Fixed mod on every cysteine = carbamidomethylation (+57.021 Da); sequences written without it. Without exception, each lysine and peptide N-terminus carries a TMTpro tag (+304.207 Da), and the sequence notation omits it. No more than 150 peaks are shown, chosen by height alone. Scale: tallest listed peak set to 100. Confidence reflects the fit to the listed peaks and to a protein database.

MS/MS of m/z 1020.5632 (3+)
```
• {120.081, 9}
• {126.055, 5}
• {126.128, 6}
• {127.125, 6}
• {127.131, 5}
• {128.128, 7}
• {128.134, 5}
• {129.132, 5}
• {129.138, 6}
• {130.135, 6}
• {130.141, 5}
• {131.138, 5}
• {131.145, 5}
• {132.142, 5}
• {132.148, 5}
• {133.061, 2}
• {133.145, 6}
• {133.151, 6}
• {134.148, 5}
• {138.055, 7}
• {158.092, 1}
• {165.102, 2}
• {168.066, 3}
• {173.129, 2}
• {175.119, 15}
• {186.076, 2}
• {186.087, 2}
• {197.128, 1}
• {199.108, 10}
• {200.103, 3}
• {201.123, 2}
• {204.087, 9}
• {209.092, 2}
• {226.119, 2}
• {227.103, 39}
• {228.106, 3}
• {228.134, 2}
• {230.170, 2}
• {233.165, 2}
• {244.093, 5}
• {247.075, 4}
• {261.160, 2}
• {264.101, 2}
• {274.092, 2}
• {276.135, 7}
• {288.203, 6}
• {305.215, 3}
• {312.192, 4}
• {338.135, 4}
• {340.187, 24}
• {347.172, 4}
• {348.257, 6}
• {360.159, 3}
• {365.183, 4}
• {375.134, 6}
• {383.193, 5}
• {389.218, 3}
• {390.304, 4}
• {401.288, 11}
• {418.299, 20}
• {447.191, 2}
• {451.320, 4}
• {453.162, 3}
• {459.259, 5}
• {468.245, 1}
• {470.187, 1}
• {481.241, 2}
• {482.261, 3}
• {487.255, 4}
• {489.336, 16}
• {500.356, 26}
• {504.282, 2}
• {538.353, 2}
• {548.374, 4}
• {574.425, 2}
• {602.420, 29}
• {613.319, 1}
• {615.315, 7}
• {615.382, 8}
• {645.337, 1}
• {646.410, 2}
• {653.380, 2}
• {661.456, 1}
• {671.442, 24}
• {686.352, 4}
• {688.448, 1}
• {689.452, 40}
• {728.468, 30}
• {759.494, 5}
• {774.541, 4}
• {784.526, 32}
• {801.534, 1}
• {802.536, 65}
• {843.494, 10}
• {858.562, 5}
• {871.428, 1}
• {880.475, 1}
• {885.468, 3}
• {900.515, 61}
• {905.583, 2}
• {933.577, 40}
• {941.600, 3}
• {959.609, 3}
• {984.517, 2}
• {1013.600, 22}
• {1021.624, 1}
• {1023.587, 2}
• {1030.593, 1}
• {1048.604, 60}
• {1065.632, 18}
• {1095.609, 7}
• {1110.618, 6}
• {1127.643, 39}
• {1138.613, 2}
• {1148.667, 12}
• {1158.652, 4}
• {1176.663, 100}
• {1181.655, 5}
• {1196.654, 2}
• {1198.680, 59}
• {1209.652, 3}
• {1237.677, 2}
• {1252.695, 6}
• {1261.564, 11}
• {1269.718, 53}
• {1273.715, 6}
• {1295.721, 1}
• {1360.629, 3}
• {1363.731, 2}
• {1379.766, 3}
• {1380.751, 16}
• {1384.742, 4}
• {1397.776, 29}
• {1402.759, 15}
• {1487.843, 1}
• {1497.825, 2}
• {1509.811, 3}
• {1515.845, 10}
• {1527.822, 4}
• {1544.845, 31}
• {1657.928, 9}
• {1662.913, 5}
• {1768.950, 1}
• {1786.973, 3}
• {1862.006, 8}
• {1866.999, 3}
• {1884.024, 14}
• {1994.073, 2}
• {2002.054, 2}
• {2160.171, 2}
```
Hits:
  IALSLMDQPELFQAANLGDLDVLLR - 99%
PTMs: only the fixed ones
Elemental formula: C131[13C]7H228N32[15N]2O41S
Precursor error: -0.6 ppm
Cleavages seen: 24 of 24
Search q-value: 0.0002
Taxon: Rattus norvegicus
Neutral mass: 3058.668 Da
Ions assigned: y1 175.119, y2 288.203, y3 401.288, y4 500.356, y5 615.382, y6 728.468, y7 843.494, y8 900.515, y9 1013.600, y10 1127.643, y11 1198.680, y12 1269.718, y13 1397.776, y14 1544.845, y15 1657.928, y16 1786.973, y17 1884.024, b1 418.299, b2 489.336, b3 602.420, b4 689.452, b5 802.536, b6 933.577, b7 1048.604, b8 1176.663, b9 1273.715, b10 1402.759, b11 1515.845, b12 1662.913, b14 1862.006, b17 2160.171, y1-NH3 158.092, y10-NH3 1110.618, y11-NH3 1181.655, y12-NH3 1252.695, y13-H2O 1379.766, y13-NH3 1380.751, y14-NH3 1527.822, y16-H2O 1768.950, y16-NH3 2+ 885.468, y17-NH3 1866.999, y18-H2O 1994.073, b4-H2O 671.442, b5-H2O 784.526, b7-H2O 1030.593, b8-H2O 1158.652, b10-H2O 1384.742, b11-H2O 1497.825, a1 390.304, a3 574.425, a4 661.456, a5 774.541, a6 905.583, a8 1148.667, a11 1487.843, int(LS-CO) 173.129, int(AN) 186.087, int(PE-CO) 199.108, int(QA) 200.103, int(LS) 201.123, int(PE-H2O) 209.092, int(QP) 226.119, int(PE) 227.103, int(NL) 228.134, int(LF-CO) 233.165, int(DQ) 244.093, int(MD) 247.075, int(LF) 261.160, int(FQ) 276.135, int(PEL) 340.187, int(FQA) 347.172, int(LMD) 360.159, int(MDQ) 375.134, int(LFQ) 389.218, int(SLMD) 447.191, int(QPEL) 468.245, int(DQPE) 470.187, int(PELF) 487.255, int(PELFQ) 615.315, int(PELFQA) 686.352, imm F 120.081, whole tag 305.215, tag reporter 126.128, tag reporter 127.125, tag reporter 127.131, tag reporter 128.128, tag reporter 128.134, tag reporter 129.132, tag reporter 129.138, tag reporter 130.135, tag reporter 130.141, tag reporter 131.138, tag reporter 131.145, tag reporter 132.142, tag reporter 132.148, tag reporter 133.145, tag reporter 133.151, tag reporter 134.148, int(PE) M+1 228.106

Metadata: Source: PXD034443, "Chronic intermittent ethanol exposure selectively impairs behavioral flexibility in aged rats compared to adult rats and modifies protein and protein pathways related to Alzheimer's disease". organism=Rattus norvegicus. The sample: material: hippocampus; time: young adult (8 weeks old at start); tmt mix: ethanol gavage and water gavage rats; fraction: 10. Protease used: trypsin. Instrument: Q Exactive HF.